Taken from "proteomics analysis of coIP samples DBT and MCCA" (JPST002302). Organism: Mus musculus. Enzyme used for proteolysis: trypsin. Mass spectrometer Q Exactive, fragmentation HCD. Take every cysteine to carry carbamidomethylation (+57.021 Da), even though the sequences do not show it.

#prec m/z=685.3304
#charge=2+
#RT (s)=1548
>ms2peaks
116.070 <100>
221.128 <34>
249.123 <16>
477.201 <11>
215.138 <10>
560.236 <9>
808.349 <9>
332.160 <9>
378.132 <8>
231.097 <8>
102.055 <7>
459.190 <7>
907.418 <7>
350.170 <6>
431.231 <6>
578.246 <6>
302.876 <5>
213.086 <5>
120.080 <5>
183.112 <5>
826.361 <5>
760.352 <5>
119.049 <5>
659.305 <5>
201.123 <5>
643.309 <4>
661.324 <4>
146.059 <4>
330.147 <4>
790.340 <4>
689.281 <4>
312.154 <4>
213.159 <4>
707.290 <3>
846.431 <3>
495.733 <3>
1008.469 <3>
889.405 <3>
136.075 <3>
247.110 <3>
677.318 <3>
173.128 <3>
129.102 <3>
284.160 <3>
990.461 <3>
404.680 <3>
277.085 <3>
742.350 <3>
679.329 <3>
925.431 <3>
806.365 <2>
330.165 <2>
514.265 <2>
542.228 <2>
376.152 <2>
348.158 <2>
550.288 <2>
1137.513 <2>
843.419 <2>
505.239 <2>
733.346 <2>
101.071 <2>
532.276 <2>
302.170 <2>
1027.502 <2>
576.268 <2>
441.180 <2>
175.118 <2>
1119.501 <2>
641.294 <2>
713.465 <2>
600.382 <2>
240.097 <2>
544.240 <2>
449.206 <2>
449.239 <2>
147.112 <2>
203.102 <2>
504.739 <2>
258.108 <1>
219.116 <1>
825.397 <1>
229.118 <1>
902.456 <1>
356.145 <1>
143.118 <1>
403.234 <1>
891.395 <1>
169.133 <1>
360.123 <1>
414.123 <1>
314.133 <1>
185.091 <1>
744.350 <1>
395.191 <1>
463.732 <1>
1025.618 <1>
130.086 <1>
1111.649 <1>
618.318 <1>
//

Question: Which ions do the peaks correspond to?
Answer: E immonium = 102.055, y1 = 116.070, F immonium = 120.080, int. TV-CO = 173.128, int. TV-H2O = 183.112, int. TV = 201.123, int. TE-CO = 203.102, int. TE-H2O = 213.086, y2 = 215.138, int. M[Oxidation]V-CO = 219.116, a2 = 221.128, int. EV = 229.118, int. TE = 231.097, int. M[Oxidation]V = 247.110, b2 = 249.123, int. EM[Oxidation] = 277.085, int. TVT-H2O = 284.160, int. TVT = 302.170, int. VTE-H2O = 312.154, int. M[Oxidation]VT-H2O = 330.147, int. VTE = 330.165, b3-H2O = 332.160, int. M[Oxidation]VT = 348.158, b3 = 350.170, int. TEM[Oxidation]-H2O = 360.123, int. EM[Oxidation]V = 376.152, int. TEM[Oxidation] = 378.132, b4-H2O = 431.231, b4 = 449.239, int. VTEM[Oxidation] = 477.201, b5-H2O = 532.276, b5 = 550.288, b6-H2O = 661.324, b6 = 679.329, b7-H2O = 808.349, b7 = 826.361, b8-H2O = 907.418, b8 = 925.431, b9-H2O = 1008.469, b10-H2O = 1137.513

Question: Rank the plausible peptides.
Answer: TFTVTEM[Oxidation]VTEVP
Est. probability: 99%
Competing matches: -

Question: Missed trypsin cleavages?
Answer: Count: 0.

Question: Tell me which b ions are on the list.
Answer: b2, b3, b4, b5, b6, b7 and b8.